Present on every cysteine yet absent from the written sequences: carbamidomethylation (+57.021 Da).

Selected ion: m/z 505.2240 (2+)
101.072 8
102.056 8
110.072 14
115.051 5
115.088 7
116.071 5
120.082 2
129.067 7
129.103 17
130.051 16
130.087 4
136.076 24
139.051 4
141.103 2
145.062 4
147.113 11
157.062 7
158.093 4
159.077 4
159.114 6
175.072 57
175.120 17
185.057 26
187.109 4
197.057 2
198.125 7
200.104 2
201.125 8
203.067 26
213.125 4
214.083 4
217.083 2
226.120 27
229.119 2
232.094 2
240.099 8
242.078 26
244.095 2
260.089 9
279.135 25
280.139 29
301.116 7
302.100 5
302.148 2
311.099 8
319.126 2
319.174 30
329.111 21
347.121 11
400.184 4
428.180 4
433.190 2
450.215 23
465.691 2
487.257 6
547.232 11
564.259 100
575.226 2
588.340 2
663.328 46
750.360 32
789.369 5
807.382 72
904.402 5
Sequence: N(+0.98)SGSVNMGSR
Confidence: 99%
Other contenders: none in contention
Molecular formula: C37H64N14O17S | Monoisotopic mass: 1008.4295 Da | Precursor error: +3.9 ppm | Explained intensity: 64% | Bonds covered: 7 of 9 | From protein: Keratin, type I cytoskeletal 24 (KRT24, Q2M2I5) | Location: 465-474 | Taxon: Homo sapiens | Stretches of unproven order: N1-S2, G8-S9
Fragment assignments:
- int. SG, 145.062
- y1-NH3, 158.093
- int. SV-CO, 159.114
- a2, 175.072
- y1, 175.120
- b2-H2O, 185.057
- int. SV, 187.109
- b2, 203.067
- a3, 232.094
- b3-H2O, 242.078
- b3, 260.089
- y3-NH3, 302.148
- a4, 319.126
- y3, 319.174
- b4-H2O, 329.111
- b4, 347.121
- b5-H2O, 428.180
- y4-NH3, 433.190
- y4, 450.215
- y5-NH3, 547.232
- y5, 564.259
- y6, 663.328
- y7, 750.360
- y8-H2O, 789.369
- y8, 807.382

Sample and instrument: The sample analysed here came from Homo sapiens. Conditions of this sample: material: saliva; clinical group: healthy. enzyme=trypsin. The fragments were produced by HCD.